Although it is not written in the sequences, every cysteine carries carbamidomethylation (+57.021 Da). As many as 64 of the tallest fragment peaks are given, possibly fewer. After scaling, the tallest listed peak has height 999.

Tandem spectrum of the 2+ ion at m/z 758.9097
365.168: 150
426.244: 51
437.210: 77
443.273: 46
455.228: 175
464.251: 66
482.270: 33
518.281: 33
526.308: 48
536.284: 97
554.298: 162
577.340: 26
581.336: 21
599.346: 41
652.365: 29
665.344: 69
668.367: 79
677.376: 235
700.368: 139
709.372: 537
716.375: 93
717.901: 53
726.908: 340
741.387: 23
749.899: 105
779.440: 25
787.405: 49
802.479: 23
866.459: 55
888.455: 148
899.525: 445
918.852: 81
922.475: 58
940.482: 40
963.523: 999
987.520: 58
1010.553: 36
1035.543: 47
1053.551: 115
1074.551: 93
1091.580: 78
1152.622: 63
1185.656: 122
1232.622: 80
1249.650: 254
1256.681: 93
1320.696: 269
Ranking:
- VPAGTQPSTTLVM[Oxidation]AK (confidence 99%)
PTMs: oxidation on M13; Formula: C65H113N17O22S; Explained intensity: 80%; Cleavages seen: 10 of 14; Observed mass: 1515.805 Da
Peak assignments: int PAGTQ = 455.228, y4 = 464.251, y9 2+ = 482.270, b6-H2O = 536.284, b6 = 554.298, y5 = 577.340, int PSTTLV = 599.346, y14-CH4SO 2+ = 677.376, y14-H2O 2+ = 700.368, y14 2+ = 709.372, precursor-CH4SO 2+ = 726.908, precursor-H2O 2+ = 749.899, y7 = 779.440, y8 = 866.459, y9-CH4SO = 899.525, b10-H2O = 922.475, b10 = 940.482, y9 = 963.523, b11-H2O = 1035.543, b11 = 1053.551, y10-NH3 = 1074.551, y10 = 1091.580, b12 = 1152.622, y12-CH4SO = 1185.656, y12-NH3 = 1232.622, y12 = 1249.650, y13-CH4SO = 1256.681, y13 = 1320.696

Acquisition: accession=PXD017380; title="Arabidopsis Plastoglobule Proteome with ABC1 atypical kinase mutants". The sample was obtained from Arabidopsis thaliana. Experimental condition: strain: Col-0; time: 2.5 weeks growth; medium: soil, 16 hour photoperiod. Digestion was done with trypsin. The experiment used Q Exactive as its mass spectrometer.